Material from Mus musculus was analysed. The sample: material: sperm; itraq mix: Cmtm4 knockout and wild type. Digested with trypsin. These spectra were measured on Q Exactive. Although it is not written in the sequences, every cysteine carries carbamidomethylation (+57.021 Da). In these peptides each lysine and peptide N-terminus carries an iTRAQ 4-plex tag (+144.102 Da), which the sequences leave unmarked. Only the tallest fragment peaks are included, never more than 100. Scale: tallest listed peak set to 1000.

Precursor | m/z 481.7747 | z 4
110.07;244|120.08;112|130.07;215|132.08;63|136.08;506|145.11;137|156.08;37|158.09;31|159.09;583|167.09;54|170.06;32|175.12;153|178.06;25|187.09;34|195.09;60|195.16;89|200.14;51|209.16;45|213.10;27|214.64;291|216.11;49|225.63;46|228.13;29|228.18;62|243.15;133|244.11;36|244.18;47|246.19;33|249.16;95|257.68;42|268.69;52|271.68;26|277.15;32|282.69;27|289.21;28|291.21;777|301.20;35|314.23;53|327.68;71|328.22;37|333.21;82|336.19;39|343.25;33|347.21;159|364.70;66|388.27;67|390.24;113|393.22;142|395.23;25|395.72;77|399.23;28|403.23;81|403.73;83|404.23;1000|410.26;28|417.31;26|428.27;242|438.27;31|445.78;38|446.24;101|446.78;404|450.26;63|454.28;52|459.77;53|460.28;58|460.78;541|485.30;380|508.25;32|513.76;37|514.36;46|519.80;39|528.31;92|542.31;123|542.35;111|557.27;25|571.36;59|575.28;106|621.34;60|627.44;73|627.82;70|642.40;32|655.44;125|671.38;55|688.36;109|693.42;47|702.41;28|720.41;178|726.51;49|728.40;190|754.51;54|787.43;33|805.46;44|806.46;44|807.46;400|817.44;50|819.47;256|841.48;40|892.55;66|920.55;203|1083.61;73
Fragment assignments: y1 +K at 291.21; y2 +H at 428.27; y2++ at 214.64; y3 +G at 485.30; y3++ at 243.15; y4 +W at 671.38; y4++ at 336.19; y5 +G at 728.40; y5++ at 364.70; y6 +I at 841.48; b1 +K at 417.31; b1++ at 209.16; b2++ +F at 282.69; b3 +E at 693.42; b3++ at 347.21; b4 +N at 807.46; b4++ at 404.23; b5 +I at 920.55; b5++ at 460.78; b6 +Y at 1083.61; b6++ at 542.31; b9++ +IGW at 720.41; b11++ +GH at 817.44; y2-H2O at 410.26; y4-NH3++ at 327.68; b4-H2O++ at 395.23; b4-NH3++ at 395.72; a5 at 892.55; internal-GH-CO at 167.09; internal-GH at 195.09; internal-NI-CO at 200.14; internal-GW-CO at 216.11; internal-NI at 228.13; internal-GW at 244.11; internal-IY-CO at 249.16; internal-IY at 277.15; internal-IYI at 390.24; immonium H at 110.07; immonium F at 120.08; immonium Y at 136.08; immonium W at 159.09; tag ion at 145.11
Putative IDs:
- KFENIYIGWGHK, 99%
Monoisotopic mass: 1923.0732 Da
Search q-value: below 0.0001
Observed mass: 1923.070 Da